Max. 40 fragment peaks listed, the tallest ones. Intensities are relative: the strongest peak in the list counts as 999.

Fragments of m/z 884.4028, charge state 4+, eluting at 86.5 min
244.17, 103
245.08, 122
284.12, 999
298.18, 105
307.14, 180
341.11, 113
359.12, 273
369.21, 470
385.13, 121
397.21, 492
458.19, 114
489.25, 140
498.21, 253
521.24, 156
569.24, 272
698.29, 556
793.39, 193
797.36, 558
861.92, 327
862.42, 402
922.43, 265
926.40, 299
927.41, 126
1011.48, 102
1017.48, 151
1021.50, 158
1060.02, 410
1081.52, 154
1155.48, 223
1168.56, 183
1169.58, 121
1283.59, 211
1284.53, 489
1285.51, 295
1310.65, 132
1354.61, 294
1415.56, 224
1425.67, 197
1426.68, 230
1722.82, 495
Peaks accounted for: {"307.14": "y(2)+ +C[+57.0215]K", "521.24": "y(4)+ +DV", "1426.68": "y(12)+", "862.42": "y(15)++ +PSL", "385.13": "b(3)+ +SHC[+57.0215]", "498.21": "b(4)+ +I", "569.24": "b(5)+ +A", "698.29": "b(6)+ +E", "797.36": "b(7)+ +V", "926.40": "b(8)+ +E", "1155.48": "b(10)+ +ND", "1284.53": "b(11)+ +E", "1415.56": "b(12)+ +M", "284.12": "internal-PAD", "298.18": "internal-LPS", "341.11": "internal-END-H2O", "359.12": "internal-END", "369.21": "internal-PSLA", "397.21": "internal-PADL", "458.19": "internal-VEND"}
Top hit: SHC[+57.0215]IAEVENDEMPADLPSLAADFVESK[+58.0055]DVC[+57.0215]K
Posterior probability: 35%

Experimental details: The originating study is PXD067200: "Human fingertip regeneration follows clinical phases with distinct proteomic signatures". Species sampled: Homo sapiens. The sample: material: wound fluid; clinical group: fingertip amputation wound; treatment: silicone finger cap. Enzymatic digestion was performed using trypsin. Instrument used: Q Exactive HF.